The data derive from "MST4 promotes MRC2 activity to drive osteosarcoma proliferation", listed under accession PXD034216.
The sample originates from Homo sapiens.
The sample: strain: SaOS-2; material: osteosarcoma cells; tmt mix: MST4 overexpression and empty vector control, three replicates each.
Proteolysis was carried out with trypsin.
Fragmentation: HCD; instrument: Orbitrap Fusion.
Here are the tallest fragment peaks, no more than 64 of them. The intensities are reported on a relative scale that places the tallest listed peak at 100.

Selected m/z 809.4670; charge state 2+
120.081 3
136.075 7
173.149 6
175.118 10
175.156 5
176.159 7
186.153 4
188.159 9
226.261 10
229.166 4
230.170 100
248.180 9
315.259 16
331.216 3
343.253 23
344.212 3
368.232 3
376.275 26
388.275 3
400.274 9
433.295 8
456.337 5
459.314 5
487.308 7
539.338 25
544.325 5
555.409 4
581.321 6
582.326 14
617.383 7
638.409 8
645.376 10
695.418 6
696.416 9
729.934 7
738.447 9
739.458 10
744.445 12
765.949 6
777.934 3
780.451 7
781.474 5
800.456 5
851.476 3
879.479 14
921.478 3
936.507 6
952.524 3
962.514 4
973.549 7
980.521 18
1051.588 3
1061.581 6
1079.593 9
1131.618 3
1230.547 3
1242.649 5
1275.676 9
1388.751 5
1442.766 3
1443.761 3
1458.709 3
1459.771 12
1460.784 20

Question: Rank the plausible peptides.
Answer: [TMT6plex]-LGSGTYATVYK[TMT6plex], probability 99%

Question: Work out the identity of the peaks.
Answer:
| m/z | ion |
|---|---|
| 376.28 | y1 |
| 539.34 | y2 |
| 638.41 | y3 |
| 739.46 | y4 |
| 973.55 | y6 |
| 1131.62 | y8 |
| 1275.68 | y10 |
| 343.25 | b1 |
| 400.27 | b2 |
| 487.31 | b3 |
| 544.33 | b4 |
| 645.38 | b5 |
| 879.48 | b7 |
| 980.52 | b8 |
| 1079.59 | b9 |
| 1242.65 | b10 |
| 962.51 | b8-H2O |
| 1061.58 | b9-H2O |
| 315.26 | a1 |
| 459.31 | a3 |
| 617.38 | a5 |
| 851.48 | a7 |
| 952.52 | a8 |
| 800.46 | p-H2O++ |
| 136.08 | imm(Y) |
| 230.17 | intact tag |

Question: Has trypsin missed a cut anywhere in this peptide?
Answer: No missed sites.